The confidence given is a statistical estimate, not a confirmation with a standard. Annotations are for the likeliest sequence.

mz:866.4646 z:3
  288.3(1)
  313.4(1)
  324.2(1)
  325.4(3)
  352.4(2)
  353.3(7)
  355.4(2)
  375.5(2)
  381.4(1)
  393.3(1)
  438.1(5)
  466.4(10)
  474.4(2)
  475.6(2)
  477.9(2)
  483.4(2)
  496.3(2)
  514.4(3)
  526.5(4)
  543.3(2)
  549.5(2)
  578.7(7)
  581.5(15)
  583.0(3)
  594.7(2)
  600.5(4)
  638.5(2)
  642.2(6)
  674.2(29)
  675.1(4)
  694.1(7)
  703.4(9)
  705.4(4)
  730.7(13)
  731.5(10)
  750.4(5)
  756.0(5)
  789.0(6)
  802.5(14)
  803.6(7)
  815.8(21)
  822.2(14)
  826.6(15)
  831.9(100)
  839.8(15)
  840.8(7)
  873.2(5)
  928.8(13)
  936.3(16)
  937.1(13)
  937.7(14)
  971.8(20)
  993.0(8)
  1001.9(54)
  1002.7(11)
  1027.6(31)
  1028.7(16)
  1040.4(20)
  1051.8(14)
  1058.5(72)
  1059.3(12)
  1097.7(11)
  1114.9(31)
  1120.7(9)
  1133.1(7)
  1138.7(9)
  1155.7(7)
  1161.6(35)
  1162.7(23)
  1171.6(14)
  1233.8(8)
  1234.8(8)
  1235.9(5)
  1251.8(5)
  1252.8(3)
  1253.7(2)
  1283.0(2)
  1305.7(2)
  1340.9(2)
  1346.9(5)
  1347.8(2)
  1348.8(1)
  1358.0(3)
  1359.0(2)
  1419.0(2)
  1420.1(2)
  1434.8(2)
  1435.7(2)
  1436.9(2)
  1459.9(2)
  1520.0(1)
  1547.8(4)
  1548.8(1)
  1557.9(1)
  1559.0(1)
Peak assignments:
y18^2: 1058.5
y17^2: 1001.9
y10: 1161.6
y19^2: 1114.9
y11^2 or y6: 674.2
y10+i: 1162.7
y14^2: 815.8
y10^2: 581.5
y20^2: 1171.6
y12^2: 730.7
b5-17: 466.4
b11-18: 1120.7
b11: 1138.7
b4-17: 353.3
b21^2: 1155.7
b12: 1251.8
y15^2: 873.2
y11: 1346.9
b12+i: 1252.8
b5: 483.4
b13: 1436.9
y11+i: 1347.8
Candidate sequences:
  QGALLLEQDGIIK[Carbamidomethyl]PWM[Oxidation]GGEISLR (confidence 85%)
Modified residues: carbamidomethylation on K13 and oxidation on M16; Elemental formula: C115H189N31O35S; Precursor error: +1.4 ppm; Bonds covered: 10 of 22; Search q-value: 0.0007; Protein: Bifunctional ligase/repressor BirA (birA, P06709); Protein positions: 295-317

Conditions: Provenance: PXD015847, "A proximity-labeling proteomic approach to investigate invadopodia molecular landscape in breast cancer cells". Derived from Homo sapiens. BioID proximity biotinylation was used to map the in-cell neighbours of the invadopodia protein Tks5 in MDA-MB-231 breast cancer cells seeded on gelatin. Biotinylated proteins captured from cells expressing full-length Tks5-BirA*, PX-domain-deleted Tks5-BirA* (short form, not localized to invadopodia) or BirA* alone were compared by label-free quantification, with biological duplicates each injected three times. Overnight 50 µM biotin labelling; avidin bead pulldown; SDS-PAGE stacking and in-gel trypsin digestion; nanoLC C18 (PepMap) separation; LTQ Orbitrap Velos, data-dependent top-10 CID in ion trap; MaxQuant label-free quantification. Sample details: strain: MDA-MB-231; material: cells; extract: avidin pulldown of biotinylated proteins. The peptides come from proteins digested with trypsin. The instrument used was LTQ Orbitrap Velos. Expect fragment mass errors of up to 0.5 m/z.